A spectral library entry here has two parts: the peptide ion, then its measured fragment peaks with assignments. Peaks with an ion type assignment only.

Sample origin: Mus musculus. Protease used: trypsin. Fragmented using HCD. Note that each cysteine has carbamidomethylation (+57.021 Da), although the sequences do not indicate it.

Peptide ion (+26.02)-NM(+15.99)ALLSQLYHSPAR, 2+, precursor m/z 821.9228
#1 136.076:71 [imm. Y]
#2 157.134:13 [internal AL-28]
#3 175.119:34 [y(1)]
#4 185.128:33 [internal AL]
#5 201.123:19 [internal LS]
#6 260.107:22 [a(2)]
#7 270.091:18 [b(2)-18]
#8 288.101:87 [b(2)]
#9 331.143:15 [a(3)]
#10 341.128:19 [b(3)-18]
#11 343.206:29 [y(3)]
#12 359.137:100 [b(3)]
#13 430.241:37 [y(4)]
#14 472.224:44 [b(4)]
#15 567.298:24 [y(5)]
#16 585.306:12 [b(5)]
#17 642.857:13 [y(11)^2]
#18 730.362:38 [y(6)]
#19 813.413:18 [precursor-17^2]
#20 843.445:21 [y(7)]
#21 971.503:22 [y(8)]
#22 1058.537:86 [y(9)]
#23 1171.616:69 [y(10)]
#24 1284.701:41 [y(11)]
#25 1355.730:22 [y(12)]
Conf.: 85%